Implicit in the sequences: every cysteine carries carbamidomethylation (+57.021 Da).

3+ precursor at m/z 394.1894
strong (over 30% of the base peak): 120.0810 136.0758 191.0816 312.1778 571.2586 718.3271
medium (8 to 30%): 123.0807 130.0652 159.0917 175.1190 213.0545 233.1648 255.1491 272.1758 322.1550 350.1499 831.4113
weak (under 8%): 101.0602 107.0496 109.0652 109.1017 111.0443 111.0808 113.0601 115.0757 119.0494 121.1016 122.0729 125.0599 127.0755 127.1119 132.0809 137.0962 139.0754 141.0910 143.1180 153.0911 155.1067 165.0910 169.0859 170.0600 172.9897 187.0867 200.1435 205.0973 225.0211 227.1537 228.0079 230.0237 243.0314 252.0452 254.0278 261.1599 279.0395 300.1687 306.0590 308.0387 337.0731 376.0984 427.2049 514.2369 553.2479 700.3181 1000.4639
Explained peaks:
- y1 +R, 175.1190
- y2 +H, 312.1778
- y3 +D, 427.2049
- y4 +S, 514.2369
- y5 +G, 571.2586
- y6 +F, 718.3271
- y7 +L, 831.4113
- b2 +YW, 350.1499
- y5-H2O, 553.2479
- y6-H2O, 700.3181
- y8-NH3, 1000.4639
- a2, 322.1550
- internal-FG, 205.0973
- internal-LF-CO, 233.1648
- internal-LF, 261.1599
- internal-WL-CO, 272.1758
- internal-WL, 300.1687
- Imm-F, 120.0810
- Imm-Y, 136.0758
- Imm-W, 159.0917
Best hit: YWLFGSDHR
Certainty: 99%
Modified residues: none; Explained intensity: 66%; Bond coverage: 7 of 8; Precursor neutral mass: 1179.546 Da

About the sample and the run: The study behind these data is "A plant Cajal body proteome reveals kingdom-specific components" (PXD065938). The origin of the sample is Nicotiana benthamiana. Sample conditions: material: leaf; extract: streptavidin-enriched biotinylated proteins; treatment: biotin labelling; method: Q Exactive HF, top7; pooled peak list. The digest was prepared with trypsin. These are deconvoluted peaks, so an ion of higher charge, the precursor included, can appear at its 1+ m/z.